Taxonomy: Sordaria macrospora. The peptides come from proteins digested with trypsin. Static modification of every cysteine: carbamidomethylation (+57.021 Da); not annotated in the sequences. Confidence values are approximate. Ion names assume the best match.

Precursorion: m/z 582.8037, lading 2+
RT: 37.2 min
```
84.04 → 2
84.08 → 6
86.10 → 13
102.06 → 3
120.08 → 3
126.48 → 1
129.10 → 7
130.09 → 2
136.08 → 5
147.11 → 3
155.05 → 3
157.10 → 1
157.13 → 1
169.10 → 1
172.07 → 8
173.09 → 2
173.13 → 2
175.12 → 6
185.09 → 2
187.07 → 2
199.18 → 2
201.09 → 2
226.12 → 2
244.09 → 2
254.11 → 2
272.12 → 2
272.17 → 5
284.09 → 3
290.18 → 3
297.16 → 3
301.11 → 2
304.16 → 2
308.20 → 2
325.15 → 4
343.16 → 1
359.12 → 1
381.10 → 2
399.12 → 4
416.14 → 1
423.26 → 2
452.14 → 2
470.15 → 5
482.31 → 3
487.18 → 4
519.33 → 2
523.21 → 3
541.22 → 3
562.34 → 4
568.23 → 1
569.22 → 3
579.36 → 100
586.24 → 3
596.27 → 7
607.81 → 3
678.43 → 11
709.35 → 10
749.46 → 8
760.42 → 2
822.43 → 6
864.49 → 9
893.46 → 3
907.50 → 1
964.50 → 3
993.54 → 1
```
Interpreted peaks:
- y1 +R, 175.12
- y2 +P, 272.17
- y4 +PL, 482.31
- y5 +P, 579.36
- y5 2+, 290.18
- y6 +V, 678.43
- y7 +A, 749.46
- y8 +D, 864.49
- y9 +E, 993.54
- b2 +GN, 172.07
- b3 +E, 301.11
- b4 +D, 416.14
- b5 +A, 487.18
- b6 +V, 586.24
- y5-NH3, 562.34
- b2-NH3, 155.05
- b3-NH3, 284.09
- b4-NH3, 399.12
- b5-NH3, 470.15
- b6-H2O, 568.23
- b6-NH3, 569.22
- int DA, 187.07
- int NE, 244.09
- int PPL, 308.20
- int NED, 359.12
- Imm-E-H2O, 84.04
- Imm-L/I, 86.10
- Imm-E, 102.06
Top candidate: GNEDAVPPLPR (firm)
Error: -0.5 ppm
Cleavages seen: 8 of 10
Source protein: Heterokaryon incompatibility domain-containing protein (SMACR_08124, A0A8S8ZIJ3)
Location: 605-615
Organism: Sordaria macrospora
Residues the ladder does not order: G1-N2, P8-L9